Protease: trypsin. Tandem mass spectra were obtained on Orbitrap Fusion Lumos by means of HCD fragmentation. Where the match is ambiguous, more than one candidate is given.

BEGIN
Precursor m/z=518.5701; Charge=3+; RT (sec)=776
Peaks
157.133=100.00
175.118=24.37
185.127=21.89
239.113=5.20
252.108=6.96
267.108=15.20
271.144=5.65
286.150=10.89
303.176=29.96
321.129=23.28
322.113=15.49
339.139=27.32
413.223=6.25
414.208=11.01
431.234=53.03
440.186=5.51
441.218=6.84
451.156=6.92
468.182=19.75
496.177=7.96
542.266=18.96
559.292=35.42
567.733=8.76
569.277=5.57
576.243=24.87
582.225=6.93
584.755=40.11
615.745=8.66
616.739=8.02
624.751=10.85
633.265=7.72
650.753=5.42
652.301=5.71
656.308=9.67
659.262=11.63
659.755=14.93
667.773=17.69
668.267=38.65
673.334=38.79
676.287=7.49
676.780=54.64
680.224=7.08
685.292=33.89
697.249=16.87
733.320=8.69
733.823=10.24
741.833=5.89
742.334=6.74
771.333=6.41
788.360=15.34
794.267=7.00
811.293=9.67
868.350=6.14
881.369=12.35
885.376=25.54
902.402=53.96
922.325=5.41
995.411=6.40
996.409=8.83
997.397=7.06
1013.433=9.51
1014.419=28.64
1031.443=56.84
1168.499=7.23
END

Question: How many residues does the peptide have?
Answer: Length: 13 residues.

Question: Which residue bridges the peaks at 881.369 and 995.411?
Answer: The step is 114.042; asparagine (N) has residue mass 114.043 and matches it.

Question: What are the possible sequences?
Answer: ALSNHENDNQQQR (confidence 0.99)

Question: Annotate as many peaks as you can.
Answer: 157.133 (a2), 175.118 (y1), 185.127 (b2), 239.113 (internal HE-CO), 252.108 (internal NH), 267.108 (internal HE), 286.150 (y2-NH3), 303.176 (y2), 321.129 (internal SNH-H2O), 339.139 (internal SNH), 413.223 (y3-H2O), 414.208 (y3-NH3), 431.234 (y3), 468.182 (internal SNHE), 496.177 (internal HEND), 542.266 (y4-NH3), 559.292 (y4), 576.243 (y9-NH3 2+), 584.755 (y9 2+), 633.265 (y10-NH3 2+), 652.301 (b6), 656.308 (y5-NH3), 673.334 (y5), 676.287 (y11-H2O 2+), 676.780 (y11-NH3 2+), 685.292 (y11 2+), 733.320 (y12-NH3 2+), 733.823 (y12-NH3 2+ iso1), 741.833 (y12 2+), 742.334 (y12 2+ iso1), 771.333 (y6-NH3), 788.360 (y6), 881.369 (b8), 885.376 (y7-NH3), 902.402 (y7), 995.411 (b9), 1013.433 (y8-H2O), 1014.419 (y8-NH3), 1031.443 (y8), 1168.499 (y9)

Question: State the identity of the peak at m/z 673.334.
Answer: For m/z 673.334, the assignment is y5: the last 5 residues (NQQQR), charge 1+.

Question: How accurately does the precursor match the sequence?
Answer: Theoretical m/z 518.5732; mass error -6.0 ppm.

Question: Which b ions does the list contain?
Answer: b2, b6, b8 and b9.